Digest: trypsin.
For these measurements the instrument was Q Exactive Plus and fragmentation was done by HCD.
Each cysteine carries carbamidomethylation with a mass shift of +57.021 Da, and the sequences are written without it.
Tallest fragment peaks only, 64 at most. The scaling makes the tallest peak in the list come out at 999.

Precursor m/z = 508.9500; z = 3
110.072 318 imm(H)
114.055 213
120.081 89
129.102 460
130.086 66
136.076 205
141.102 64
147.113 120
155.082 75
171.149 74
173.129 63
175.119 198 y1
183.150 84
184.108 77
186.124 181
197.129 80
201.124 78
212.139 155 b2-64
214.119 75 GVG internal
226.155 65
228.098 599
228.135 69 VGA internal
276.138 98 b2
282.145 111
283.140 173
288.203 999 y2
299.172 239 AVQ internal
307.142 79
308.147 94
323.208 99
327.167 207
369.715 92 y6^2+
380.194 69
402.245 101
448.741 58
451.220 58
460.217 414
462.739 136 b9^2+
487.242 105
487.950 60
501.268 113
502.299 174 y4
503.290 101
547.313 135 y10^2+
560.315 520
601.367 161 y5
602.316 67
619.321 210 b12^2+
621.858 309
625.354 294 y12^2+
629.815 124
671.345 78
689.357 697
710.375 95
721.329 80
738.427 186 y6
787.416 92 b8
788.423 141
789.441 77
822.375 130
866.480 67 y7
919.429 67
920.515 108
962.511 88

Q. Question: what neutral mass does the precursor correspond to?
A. Result 1523.828 Da; calc: (m/z − 1.00728) × 3.

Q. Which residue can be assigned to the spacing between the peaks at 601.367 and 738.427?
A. Gap of 137.060 observed, consistent with residue mass 137.059 for histidine (H).

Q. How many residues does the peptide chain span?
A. Residue count: 14.

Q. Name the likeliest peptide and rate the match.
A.
* M(ox)KGVGAVQHVVDLR, probability 0.99